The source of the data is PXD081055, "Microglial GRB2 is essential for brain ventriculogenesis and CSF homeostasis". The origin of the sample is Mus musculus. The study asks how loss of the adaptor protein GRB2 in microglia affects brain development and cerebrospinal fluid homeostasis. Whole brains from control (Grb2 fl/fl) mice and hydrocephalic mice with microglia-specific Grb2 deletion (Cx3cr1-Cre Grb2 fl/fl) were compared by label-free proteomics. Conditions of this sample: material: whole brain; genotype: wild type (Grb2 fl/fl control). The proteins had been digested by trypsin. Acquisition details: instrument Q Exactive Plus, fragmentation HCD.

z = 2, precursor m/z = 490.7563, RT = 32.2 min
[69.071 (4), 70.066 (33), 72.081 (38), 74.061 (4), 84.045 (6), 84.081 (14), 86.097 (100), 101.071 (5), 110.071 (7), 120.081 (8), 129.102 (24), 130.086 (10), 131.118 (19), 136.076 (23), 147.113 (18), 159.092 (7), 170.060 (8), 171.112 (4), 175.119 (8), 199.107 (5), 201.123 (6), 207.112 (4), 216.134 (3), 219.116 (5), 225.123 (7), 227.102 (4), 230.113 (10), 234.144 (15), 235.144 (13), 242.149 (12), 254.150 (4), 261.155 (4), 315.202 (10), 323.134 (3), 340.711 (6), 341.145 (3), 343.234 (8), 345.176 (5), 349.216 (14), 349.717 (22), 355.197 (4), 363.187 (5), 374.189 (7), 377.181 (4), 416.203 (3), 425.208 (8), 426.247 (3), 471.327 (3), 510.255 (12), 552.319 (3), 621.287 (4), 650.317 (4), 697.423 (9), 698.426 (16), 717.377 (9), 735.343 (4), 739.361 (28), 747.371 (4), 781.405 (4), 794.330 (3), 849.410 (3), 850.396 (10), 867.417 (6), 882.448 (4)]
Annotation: 147.113: y1+ | 234.144: y2+ | 363.187: y3+ | 510.255: y4+ | 739.361: y6+ | 867.417: y7+ | 242.149: b2+ | 747.371: b6+ | 129.102: y1-H2O+ | 130.086: y1-NH3+ | 216.134: y2-H2O+ | 345.176: y3-H2O+ | 621.287: y5-NH3+ | 849.410: y7-H2O+ | 850.396: y7-NH3+ | 425.208: y7-H2O++ | 225.123: b2-NH3+ | 315.202: a3+ | 230.113: QT internal | 377.181: TQF internal | 74.061: immonium T | 84.045: immonium E-H2O | 84.081: immonium K-NH3 | 86.097: immonium L/I | 101.071: immonium Q | 120.081: immonium F
Candidates, best first:
1. IQTQFESK 0.99
Precursor mass error: +0.6 ppm
Matched intensity: 50%
Cleavages seen: 6 of 7
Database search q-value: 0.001
Measured neutral mass: 979.498 Da
Specificity: one end was not made by the enzyme